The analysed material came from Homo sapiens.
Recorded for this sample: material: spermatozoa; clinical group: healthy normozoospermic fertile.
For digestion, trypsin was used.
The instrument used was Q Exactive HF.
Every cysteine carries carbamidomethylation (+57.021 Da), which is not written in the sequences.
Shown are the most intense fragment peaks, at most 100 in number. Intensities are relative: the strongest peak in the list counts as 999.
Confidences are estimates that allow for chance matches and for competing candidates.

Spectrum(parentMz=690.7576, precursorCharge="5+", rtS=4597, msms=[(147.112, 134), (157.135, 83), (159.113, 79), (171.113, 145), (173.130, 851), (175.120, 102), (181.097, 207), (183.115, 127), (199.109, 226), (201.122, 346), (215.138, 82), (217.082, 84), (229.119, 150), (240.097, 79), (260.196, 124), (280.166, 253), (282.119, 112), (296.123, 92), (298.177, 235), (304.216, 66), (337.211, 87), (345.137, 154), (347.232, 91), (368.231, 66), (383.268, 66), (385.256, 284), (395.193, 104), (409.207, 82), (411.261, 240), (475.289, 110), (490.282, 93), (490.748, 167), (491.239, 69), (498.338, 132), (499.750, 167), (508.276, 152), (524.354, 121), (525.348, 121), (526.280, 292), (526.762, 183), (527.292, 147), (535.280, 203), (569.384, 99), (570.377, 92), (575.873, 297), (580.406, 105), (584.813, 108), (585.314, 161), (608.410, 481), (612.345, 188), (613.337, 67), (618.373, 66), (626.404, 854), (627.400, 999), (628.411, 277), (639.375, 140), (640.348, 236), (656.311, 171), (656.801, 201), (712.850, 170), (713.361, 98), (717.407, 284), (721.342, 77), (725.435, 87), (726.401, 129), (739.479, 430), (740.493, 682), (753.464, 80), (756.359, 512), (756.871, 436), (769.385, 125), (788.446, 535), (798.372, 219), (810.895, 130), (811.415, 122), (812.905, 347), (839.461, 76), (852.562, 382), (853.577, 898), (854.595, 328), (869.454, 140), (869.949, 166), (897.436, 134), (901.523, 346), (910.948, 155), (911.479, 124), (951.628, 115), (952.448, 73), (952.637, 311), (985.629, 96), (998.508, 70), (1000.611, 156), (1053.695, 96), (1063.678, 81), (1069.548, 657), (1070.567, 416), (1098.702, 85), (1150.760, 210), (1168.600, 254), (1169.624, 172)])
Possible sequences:
1. SLLEDFHSRPEEAILTVSEQVSQEIHQSLK (prob. 99%)
Explained intensity: 27%
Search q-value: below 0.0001
Protein's organism: Homo sapiens
Measured neutral mass: 3448.752 Da
Residues whose order the peaks leave open: S1-L2, L3-E11, E12-A13, T16-V17, E19-Q20, S22-E24
Identified fragments:
147.112 y1
173.130 a2
183.115 b2-18
201.122 b2
260.196 y2
345.137 internal SEQ
347.232 y3
475.289 y4
526.280 y9-18(2+)
535.280 y9(2+)
584.813 y10(2+)
612.345 y5
640.348 y11-17(2+)
656.311 b11(2+)
713.361 y12(2+)
725.435 y6
756.359 b13(2+)
756.871 y13(2+)
812.905 b14(2+)
869.454 b15(2+)
869.949 b15(2+) iso1
910.948 b16-18(2+)
1069.548 y9
Probable co-eluting peptide: IDPTVLLGALPLR, 2+, precursor 689.43. Ions: y1 175.120, b2 229.119, y3 385.256, y4 498.338, y7 739.479, y8 852.562, y9 951.628